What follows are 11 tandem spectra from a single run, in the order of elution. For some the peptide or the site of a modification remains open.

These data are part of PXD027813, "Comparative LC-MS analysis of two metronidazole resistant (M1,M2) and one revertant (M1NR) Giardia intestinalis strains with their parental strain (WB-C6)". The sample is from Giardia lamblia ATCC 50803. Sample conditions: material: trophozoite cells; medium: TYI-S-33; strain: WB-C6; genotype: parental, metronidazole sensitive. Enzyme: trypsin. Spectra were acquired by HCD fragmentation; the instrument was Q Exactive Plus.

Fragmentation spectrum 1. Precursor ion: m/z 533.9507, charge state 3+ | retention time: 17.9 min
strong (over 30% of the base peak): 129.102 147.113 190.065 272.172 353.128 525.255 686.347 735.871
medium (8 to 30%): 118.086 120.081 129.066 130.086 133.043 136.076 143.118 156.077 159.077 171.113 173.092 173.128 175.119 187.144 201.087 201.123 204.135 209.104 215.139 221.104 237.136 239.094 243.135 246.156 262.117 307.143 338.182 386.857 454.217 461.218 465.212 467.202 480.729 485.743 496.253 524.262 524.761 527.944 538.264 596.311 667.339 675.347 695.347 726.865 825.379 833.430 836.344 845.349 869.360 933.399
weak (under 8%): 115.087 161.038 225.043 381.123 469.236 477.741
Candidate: KPTRPAGDTPLGTC[Carbamidomethyl]K at M+1
Assignment confidence: favoured
Explained peaks:
129.102  y1-H2O
130.086  y1-NH3
133.043  Imm-C(cam)
147.113  y1
307.143  y2
338.182  y6²⁺
465.212  y4
527.944  prec-NH3³⁺
675.347  y6
726.865  b14²⁺
735.871  y14²⁺

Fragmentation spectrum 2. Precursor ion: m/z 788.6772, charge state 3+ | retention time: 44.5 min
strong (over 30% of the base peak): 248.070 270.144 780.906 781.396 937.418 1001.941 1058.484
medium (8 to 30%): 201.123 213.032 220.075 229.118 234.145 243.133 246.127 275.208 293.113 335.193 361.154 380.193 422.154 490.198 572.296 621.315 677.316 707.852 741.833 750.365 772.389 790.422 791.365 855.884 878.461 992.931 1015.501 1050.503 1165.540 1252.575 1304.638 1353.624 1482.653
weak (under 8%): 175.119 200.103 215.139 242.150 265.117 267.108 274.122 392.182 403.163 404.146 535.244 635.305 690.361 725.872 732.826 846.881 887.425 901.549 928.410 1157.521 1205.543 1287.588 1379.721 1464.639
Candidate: SC[Carbamidomethyl]LEYEVETSDGDKETNATSK at M+1
Assignment confidence: secure
Cleavages seen: 15 of 20 | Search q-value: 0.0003
Explained peaks:
201.123  internal EV-CO
215.139  internal LE-CO
220.075  a2
229.118  internal EV
234.145  y2
243.133  internal LE
246.127  internal C[Carbamidomethyl]L-CO
248.070  b2
265.117  internal EY-CO
274.122  internal C[Carbamidomethyl]L
293.113  internal EY
335.193  y3
361.154  b3
392.182  internal YEV
403.163  internal C[Carbamidomethyl]LE
404.146  internal EYE-H2O
422.154  internal EYE
490.198  b4
535.244  internal LEYE
621.315  y6
677.316  y13²⁺
732.826  y14-H2O²⁺
741.833  y14²⁺
750.365  y7
791.365  y15²⁺
846.881  y16-H2O²⁺
855.884  y16²⁺
878.461  y8
928.410  y17-H2O²⁺
937.418  y17²⁺
992.931  y18-H2O²⁺
1001.941  y18²⁺
1050.503  y10
1058.484  y19²⁺
1165.540  y11
1252.575  y12
1353.624  y13
1464.639  y14-H2O
1482.653  y14

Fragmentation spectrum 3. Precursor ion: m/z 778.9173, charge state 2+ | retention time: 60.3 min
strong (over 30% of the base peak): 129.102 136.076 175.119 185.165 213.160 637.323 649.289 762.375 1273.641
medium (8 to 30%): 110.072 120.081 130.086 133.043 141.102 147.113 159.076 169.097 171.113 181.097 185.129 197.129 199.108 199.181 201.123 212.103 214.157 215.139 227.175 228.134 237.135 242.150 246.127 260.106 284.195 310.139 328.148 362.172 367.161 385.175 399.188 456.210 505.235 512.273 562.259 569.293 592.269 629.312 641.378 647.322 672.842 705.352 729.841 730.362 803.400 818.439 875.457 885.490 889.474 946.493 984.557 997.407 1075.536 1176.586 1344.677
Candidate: VLAPTEAIISTND[Carbamidomethyl]R
Assignment confidence: uncertain
Other possibilities: VLAPTE[Carbamidomethyl]AIISTNDR [outside chance]
Too few site-determining ions to place the modification firmly.
Explained peaks under the best match:
141.102  internal AP-CO
169.097  internal AP
171.113  internal PT-CO
175.119  y1
181.097  internal PT-H2O
185.129  internal LA
185.165  a2
199.108  internal PT
199.181  internal II-CO
201.123  internal IS
213.160  b2
227.175  internal II
284.195  b3
310.139  internal PTE-H2O
328.148  internal PTE
399.188  internal APTE
512.273  internal PTEAI
562.259  y4
637.323  y11²⁺
649.289  y5
672.842  y12²⁺
762.375  y6
875.457  y7
946.493  y8
1075.536  y9
1176.586  y10
1273.641  y11
1344.677  y12

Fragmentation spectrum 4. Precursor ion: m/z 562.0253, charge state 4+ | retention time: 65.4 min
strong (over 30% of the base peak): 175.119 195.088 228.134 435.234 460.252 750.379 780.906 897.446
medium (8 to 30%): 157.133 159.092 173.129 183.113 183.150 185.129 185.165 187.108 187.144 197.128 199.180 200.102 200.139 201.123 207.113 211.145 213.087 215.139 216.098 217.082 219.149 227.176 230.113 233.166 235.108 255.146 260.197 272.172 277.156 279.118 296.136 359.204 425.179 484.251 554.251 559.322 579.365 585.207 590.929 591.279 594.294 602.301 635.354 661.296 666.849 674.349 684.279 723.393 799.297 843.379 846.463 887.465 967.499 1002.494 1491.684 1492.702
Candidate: GHTEC[Carbamidomethyl]VDLLRPYEDVTSPR at M+1
Assignment confidence: secure
Cleavages seen: 13 of 18 | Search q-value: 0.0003
Explained peaks:
175.119  y1
195.088  b2
255.146  y2-NH3
272.172  y2
296.136  b3
359.204  y3
425.179  b4
460.252  y4
559.322  y5
585.207  b5
666.849  y11²⁺
674.349  y6
684.279  b6
723.393  y12²⁺
780.906  y13²⁺
843.379  b14²⁺

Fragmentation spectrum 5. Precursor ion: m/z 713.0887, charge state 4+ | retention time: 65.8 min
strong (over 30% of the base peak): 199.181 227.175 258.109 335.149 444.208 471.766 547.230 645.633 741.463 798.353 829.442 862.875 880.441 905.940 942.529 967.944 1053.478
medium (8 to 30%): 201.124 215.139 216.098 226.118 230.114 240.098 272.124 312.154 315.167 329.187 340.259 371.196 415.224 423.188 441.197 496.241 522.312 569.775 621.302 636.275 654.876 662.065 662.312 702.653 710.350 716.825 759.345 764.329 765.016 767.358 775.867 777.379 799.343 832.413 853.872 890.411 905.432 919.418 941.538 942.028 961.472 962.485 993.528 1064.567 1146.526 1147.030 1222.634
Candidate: SVQEISVGNPLEYGHNSFTNKPDC[Carbamidomethyl]R at M+1
Assignment confidence: secure
Cleavages seen: 12 of 24 | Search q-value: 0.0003
Explained peaks:
315.167  b3
335.149  y2
444.208  b4
547.230  y4
645.633  y16³⁺
702.653  y18³⁺
716.825  y12²⁺
798.353  y13²⁺
853.872  y14-H2O²⁺
862.875  y14²⁺
890.411  y7
919.418  y15²⁺
967.944  y16²⁺
1053.478  y18²⁺
1146.526  y20²⁺
1147.030  y20²⁺ M+1

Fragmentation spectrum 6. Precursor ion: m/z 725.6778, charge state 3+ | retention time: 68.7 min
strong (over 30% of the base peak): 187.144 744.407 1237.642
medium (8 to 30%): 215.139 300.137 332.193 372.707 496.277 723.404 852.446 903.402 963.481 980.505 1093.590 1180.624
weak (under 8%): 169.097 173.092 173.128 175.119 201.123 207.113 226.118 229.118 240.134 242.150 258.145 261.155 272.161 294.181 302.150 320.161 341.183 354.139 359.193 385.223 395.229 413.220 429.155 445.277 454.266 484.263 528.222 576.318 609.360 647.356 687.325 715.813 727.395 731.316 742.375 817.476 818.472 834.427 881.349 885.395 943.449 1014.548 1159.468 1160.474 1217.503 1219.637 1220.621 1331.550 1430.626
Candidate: ATFMVHTDPC[Carbamidomethyl]GNVPAMIANK at M+1
Assignment confidence: secure
Cleavages seen: 13 of 19 | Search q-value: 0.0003
Explained peaks:
173.092  b2
261.155  y2
300.137  internal PAM
302.150  b3-H2O
320.161  b3
332.193  y3
354.139  internal HTD
372.707  y7²⁺
413.220  internal PAMI
429.155  internal PC[Carbamidomethyl]GN
445.277  y4
528.222  internal PC[Carbamidomethyl]GNV
576.318  y5
647.356  y6
687.325  b6
715.813  b13²⁺
744.407  y7
885.395  b8-H2O
903.402  b8
1014.548  y10
1217.503  b11
1331.550  b12
1430.626  b13

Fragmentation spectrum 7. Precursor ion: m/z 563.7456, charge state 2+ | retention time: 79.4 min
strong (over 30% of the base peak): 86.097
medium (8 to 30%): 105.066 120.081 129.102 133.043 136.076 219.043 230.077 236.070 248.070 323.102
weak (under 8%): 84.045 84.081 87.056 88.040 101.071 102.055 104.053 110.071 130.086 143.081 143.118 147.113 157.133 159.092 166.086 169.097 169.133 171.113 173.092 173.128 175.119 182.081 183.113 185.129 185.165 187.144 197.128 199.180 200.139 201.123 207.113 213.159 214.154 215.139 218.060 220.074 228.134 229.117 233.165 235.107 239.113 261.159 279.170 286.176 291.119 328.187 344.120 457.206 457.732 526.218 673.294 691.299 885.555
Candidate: NDNLSFLSC[Carbamidomethyl]G
Assignment confidence: secure
Cleavages seen: 6 of 9 | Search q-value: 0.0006 | Termini: one end was not made by the enzyme
Explained peaks:
86.097  Imm-L/I
87.056  a1
88.040  Imm-D
120.081  Imm-F
133.043  Imm-C(cam)
173.128  internal LS-CO
183.113  internal LS-H2O
200.139  internal NL-CO
201.123  internal LS
207.113  internal SF-CO
218.060  y2-H2O
220.074  internal SC[Carbamidomethyl]-CO
228.134  internal NL
230.077  b2
233.165  internal FL-CO
235.107  internal SF
236.070  y2
248.070  internal SC[Carbamidomethyl]
261.159  internal FL
323.102  y3
344.120  b3
457.206  b4
673.294  b6-H2O
691.299  b6

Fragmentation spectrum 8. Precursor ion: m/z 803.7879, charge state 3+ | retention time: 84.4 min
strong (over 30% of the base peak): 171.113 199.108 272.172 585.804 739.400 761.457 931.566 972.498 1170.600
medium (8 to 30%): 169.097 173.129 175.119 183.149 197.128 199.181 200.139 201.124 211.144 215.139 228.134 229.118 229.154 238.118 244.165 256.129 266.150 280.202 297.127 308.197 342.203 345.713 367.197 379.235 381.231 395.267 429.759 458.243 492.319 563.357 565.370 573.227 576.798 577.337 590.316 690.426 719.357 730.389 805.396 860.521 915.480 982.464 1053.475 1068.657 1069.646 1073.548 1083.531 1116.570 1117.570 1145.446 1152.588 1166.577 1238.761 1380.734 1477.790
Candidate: AVPTPAPIIAPPIPTGPVESATSPK at M+1
Assignment confidence: probable
Cleavages seen: 11 of 24 | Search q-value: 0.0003
Explained peaks:
169.097  internal PA
171.113  b2
183.149  internal PI-CO
197.128  internal VP
199.108  internal PT
201.124  internal VE-CO
211.144  internal PI
229.118  internal VE
238.118  internal PTG-H2O
244.165  y2
256.129  internal PTG
266.150  internal PAP
308.197  internal PPI
367.197  internal PTPA
379.235  internal PAPI
395.267  internal APII
458.243  y9²⁺
492.319  internal PAPII
563.357  internal PAPIIA
576.798  y12-H2O²⁺
577.337  internal PTPAPI
585.804  y12²⁺
590.316  y6
719.357  y7
730.389  y15-H2O²⁺
739.400  y15²⁺
860.521  b9
915.480  y9
931.566  b10
972.498  y10
1073.548  y11
1152.588  y12-H2O
1170.600  y12
1238.761  b13
1380.734  y14
1477.790  y15

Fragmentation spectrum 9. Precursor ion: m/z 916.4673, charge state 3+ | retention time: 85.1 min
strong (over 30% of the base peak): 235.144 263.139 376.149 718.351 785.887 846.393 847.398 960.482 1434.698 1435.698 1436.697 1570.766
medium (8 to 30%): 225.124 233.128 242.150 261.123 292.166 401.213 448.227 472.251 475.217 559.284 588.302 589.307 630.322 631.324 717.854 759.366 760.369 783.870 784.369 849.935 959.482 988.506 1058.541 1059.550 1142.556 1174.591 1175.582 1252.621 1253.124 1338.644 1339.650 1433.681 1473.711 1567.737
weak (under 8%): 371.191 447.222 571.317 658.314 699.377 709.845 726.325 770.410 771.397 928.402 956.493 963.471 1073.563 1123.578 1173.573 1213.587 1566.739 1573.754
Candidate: LQEETGILYKPPYAGEWAQGLPER at M+2
Assignment confidence: secure
Cleavages seen: 15 of 23 | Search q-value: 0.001
Explained peaks:
225.124  b2-NH3
242.150  b2
371.191  b3
401.213  y3
571.317  y5
658.314  b6
699.377  y6
770.410  y7
771.397  b7
785.887  y14²⁺
849.935  y15²⁺
956.493  y8
988.506  b17²⁺
1123.578  y20²⁺
1142.556  y10
1213.587  y11
1252.621  y22²⁺
1253.124  y22²⁺ M+1
1473.711  y13
1570.766  y14

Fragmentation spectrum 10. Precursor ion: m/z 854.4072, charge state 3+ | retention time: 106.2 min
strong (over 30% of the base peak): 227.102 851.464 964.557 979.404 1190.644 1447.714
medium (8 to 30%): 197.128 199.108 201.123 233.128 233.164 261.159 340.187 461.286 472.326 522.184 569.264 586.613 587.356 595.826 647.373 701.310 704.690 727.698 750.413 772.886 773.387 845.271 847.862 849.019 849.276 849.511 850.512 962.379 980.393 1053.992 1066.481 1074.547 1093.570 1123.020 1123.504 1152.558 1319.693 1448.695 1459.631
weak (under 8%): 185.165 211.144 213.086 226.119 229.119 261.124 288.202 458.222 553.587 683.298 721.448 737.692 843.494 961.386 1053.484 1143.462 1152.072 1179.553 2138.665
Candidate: QSLEQDYDYVEPEITYDLALR at M+1
Assignment confidence: secure
Cleavages seen: 12 of 20 | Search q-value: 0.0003
Explained peaks:
288.202  y2
340.187  internal PEI
458.222  b4
472.326  y4
522.184  internal QDYD
569.264  b5-NH3
587.356  y5
595.826  y10²⁺
683.298  b6-H2O
701.310  b6
750.413  y6
851.464  y7
961.386  b8-H2O
962.379  b8-NH3
964.557  y8
979.404  b8
1093.570  y9
1190.644  y10
1319.693  y11

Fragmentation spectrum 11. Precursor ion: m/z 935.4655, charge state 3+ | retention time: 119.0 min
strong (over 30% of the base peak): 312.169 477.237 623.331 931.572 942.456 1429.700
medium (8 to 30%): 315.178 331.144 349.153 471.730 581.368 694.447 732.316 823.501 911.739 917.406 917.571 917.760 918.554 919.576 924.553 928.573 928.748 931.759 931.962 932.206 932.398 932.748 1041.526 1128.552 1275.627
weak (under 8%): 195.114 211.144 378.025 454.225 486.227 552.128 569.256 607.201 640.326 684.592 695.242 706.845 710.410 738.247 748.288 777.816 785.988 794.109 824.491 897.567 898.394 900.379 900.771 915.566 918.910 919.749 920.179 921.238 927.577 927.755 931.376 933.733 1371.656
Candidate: IPLSGLLETC[Carbamidomethyl]ETDVFSVPIYDYSGK at M+1
Assignment confidence: secure
Cleavages seen: 13 of 24 | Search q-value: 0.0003
Explained peaks:
211.144  b2
454.225  y4
471.730  y8²⁺
569.256  y5
581.368  b6
694.447  b7
732.316  y6
823.501  b8
924.553  b9
942.456  y8
1041.526  y9
1128.552  y10
1275.627  y11
1429.700  b13